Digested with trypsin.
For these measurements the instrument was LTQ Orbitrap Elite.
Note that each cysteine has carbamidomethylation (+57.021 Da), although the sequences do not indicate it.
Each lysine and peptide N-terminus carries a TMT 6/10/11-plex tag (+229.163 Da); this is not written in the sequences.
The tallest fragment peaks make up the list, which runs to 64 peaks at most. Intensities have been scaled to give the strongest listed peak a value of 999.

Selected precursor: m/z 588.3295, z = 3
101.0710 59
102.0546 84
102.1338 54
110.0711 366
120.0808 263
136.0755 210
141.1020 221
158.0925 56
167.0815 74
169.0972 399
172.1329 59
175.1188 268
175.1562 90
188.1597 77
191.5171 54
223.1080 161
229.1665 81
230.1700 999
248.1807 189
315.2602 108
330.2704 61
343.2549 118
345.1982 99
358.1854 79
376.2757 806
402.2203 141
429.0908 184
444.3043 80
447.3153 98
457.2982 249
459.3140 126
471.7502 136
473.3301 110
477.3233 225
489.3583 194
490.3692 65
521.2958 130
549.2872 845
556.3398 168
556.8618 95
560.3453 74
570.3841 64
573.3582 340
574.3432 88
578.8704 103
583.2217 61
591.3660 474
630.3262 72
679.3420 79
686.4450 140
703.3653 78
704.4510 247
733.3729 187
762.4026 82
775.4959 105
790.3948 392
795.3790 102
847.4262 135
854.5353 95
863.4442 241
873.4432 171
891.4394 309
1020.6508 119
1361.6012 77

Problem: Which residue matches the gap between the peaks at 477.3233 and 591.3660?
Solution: Gap: 114.0427 | Match: asparagine (N) | Residue mass: 114.0429

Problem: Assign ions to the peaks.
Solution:
y1 +K 376.2757
y2 +T 477.3233
y3 +N 591.3660
y4 +L 704.4510
b1 +D 345.1982
b2 +G 402.2203
b3 +F 549.2872
b5 +PS 733.3729
b6 +G 790.3948
b7 +T 891.4394
y2-H2O 459.3140
y3-H2O 573.3582
y3-NH3 574.3432
y4-H2O 686.4450
y6-H2O 854.5353
a3 521.2958
a6 762.4026
a7 863.4442
int(PA-CO) 141.1020
int(PA) 169.0972
F immonium 120.0808
whole tag 230.1700

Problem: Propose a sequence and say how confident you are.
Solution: DGFPSGTPALNTK
Estimated confidence: high